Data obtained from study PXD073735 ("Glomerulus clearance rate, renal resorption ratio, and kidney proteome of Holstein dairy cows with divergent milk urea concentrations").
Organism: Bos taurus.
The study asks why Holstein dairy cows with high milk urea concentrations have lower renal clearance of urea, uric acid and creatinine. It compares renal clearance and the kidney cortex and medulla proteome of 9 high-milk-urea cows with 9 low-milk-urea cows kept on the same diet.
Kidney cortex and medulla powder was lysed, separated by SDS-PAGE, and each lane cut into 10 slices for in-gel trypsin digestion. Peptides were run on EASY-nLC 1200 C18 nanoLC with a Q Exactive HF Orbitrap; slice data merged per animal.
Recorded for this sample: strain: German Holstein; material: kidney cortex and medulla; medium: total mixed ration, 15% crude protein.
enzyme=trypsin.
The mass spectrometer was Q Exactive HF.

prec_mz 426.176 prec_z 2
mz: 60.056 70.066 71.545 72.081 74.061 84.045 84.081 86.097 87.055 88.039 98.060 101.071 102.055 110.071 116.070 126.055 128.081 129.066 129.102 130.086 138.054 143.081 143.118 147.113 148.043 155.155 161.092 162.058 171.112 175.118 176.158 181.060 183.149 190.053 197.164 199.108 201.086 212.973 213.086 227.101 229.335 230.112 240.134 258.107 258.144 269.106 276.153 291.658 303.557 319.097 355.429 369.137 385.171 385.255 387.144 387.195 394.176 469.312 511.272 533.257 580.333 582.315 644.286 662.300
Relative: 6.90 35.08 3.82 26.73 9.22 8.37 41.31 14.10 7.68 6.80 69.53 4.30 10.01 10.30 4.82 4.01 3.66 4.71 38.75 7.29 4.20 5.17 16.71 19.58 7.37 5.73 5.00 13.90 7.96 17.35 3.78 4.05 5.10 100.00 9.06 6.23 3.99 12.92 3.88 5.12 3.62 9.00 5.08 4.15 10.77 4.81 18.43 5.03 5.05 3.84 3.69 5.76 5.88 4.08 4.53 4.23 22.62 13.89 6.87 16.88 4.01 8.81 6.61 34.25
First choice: [+42.0106]-M[+15.9949]EGAEEK - 95%
Modified residues: acetylation on the N-terminus and oxidation on M1
Calculated mass: 850.3378 Da
Explained intensity: 45%
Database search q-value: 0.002
Precursor neutral mass: 850.337 Da
Identified fragments: [(190.053, "b1"), (84.081, "immonium K-NH3"), (129.102, "y1-H2O"), (662.300, "y6"), (394.176, "p-CH4SO²⁺"), (147.113, "y1"), (276.153, "y2"), (533.257, "y5"), (162.058, "a1"), (258.144, "y2-H2O"), (102.055, "immonium E"), (84.045, "immonium E-H2O"), (130.086, "y1-NH3"), (644.286, "y6-H2O"), (258.107, "int(EGA)"), (319.097, "b2")]